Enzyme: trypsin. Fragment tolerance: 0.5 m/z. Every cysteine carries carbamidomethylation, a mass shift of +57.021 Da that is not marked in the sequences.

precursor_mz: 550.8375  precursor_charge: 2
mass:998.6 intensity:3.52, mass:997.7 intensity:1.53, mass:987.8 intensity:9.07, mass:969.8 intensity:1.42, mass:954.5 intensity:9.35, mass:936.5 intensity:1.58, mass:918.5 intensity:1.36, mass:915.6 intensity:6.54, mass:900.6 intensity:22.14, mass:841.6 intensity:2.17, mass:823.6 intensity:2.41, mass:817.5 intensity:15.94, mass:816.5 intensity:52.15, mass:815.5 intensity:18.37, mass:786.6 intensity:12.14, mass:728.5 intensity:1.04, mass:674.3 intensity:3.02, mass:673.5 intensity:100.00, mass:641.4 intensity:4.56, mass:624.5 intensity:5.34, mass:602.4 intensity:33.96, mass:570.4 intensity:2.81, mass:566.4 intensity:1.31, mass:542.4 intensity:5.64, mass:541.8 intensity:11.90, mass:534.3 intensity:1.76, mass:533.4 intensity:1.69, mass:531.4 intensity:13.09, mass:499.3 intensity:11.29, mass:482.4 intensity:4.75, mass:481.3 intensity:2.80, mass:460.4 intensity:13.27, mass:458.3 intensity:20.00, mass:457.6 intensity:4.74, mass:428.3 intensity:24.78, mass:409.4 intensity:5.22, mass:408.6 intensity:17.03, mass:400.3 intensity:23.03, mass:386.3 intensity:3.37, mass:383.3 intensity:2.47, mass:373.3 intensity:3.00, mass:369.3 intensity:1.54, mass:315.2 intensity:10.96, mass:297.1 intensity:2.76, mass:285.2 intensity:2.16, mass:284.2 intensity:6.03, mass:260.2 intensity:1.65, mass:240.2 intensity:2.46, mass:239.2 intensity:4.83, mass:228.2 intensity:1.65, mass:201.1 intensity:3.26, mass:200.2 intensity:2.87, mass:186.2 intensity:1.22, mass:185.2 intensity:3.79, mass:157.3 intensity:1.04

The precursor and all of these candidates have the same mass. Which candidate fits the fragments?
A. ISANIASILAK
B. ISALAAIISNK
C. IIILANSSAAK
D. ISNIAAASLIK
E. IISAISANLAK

Select D (ISNIAAASLIK). Counting the matched b and y ions gives 9 for A, 4 for B, 2 for C, 18 for D and 2 for E.

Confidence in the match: very strong
Ions assigned: 201.1: b2 | 297.1: b3-H2O | 315.2: b3 | 373.3: y3 | 400.3: a4 | 428.3: b4 | 460.4: y4 | 481.3: b5-H2O | 482.4: b5-NH3 | 499.3: b5 | 531.4: y5 | 541.8: precursor-H2O(2+) | 570.4: b6 | 602.4: y6 | 624.5: b7-NH3 | 641.4: b7 | 673.5: y7 | 728.5: b8 | 786.6: y8 | 823.6: b9-H2O | 841.6: b9 | 900.6: y9 | 954.5: b10 | 987.8: y10